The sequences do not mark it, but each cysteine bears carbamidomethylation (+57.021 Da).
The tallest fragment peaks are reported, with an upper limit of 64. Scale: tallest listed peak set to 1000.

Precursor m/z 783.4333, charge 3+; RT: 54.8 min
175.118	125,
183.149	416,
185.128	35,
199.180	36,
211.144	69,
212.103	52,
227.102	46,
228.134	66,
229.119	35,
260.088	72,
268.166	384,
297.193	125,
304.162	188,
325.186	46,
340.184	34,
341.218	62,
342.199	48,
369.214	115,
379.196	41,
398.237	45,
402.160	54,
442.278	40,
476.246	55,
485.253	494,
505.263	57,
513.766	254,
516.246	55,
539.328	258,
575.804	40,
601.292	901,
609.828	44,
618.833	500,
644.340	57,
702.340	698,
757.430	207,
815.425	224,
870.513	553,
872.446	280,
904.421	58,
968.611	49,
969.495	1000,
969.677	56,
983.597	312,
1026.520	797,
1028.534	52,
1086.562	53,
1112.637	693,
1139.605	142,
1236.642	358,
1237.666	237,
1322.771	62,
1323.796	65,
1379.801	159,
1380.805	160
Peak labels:
- y(1), 175.12
- int PL-CO, 183.15
- int PL, 211.14
- int GPG, 212.10
- int EP, 227.10
- int DL, 229.12
- int PLG, 268.17
- y(2), 304.16
- int LGPG, 325.19
- int IEP, 340.18
- int DLL, 342.20
- int PGLT, 369.21
- y(9)-H2O^2, 476.25
- y(9)^2, 485.25
- y(10)^2, 513.77
- y(5), 601.29
- y(12)-H2O^2, 609.83
- y(12)^2, 618.83
- b(6), 644.34
- y(6), 702.34
- b(7), 757.43
- y(7), 815.43
- b(8), 870.51
- y(8), 872.45
- y(9), 969.50
- b(9), 983.60
- y(10), 1026.52
- b(10), 1112.64
- y(11), 1139.61
- y(12), 1236.64
- b(12), 1322.77
- b(13), 1379.80
- b(13)+i, 1380.81
Putative peptide: KLGMVDLLIEPLGPGLTPAEER - 99%
Elemental formula: C105H178N26O32S; Error: -1.7 ppm; Matched intensity: 86%; Backbone bonds with an ion: 14 of 21; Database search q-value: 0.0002; Residues the ladder does not order: K1-D6, P18-E20

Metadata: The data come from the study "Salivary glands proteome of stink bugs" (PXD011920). Comparative proteomics of salivary glands from two phytophagous stink bugs, the invasive brown marmorated stink bug and the native southern green stink bug, to characterise salivary proteins potentially involved in plant-insect interactions. Salivary glands were dissected from mature females of each species and analysed by LC-MS/MS. Experimental condition: material: salivary glands (mature females); extract: soluble protein, trypsin digest. Proteolytic enzyme: trypsin. Instrument for these spectra: Q Exactive Plus.